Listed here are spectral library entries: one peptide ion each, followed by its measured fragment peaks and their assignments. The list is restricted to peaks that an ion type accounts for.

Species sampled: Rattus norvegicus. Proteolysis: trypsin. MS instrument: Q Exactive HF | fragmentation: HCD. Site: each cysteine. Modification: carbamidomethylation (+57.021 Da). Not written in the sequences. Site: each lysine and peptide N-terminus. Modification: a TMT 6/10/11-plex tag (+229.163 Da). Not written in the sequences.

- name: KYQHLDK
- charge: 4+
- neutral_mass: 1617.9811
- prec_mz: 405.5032
MZ	rel_int	annotation
101.071	51	immonium Q
110.072	999	immonium H
136.076	154	immonium Y
230.171	534	whole tag
294.218	37	b1++
375.751	103	b2++
376.276	791	y1
415.246	45	b6+++
439.779	697	b3++
491.303	925	y2
508.309	356	b4++
604.384	266	y3
878.544	44	b3
Probability correct: 0.99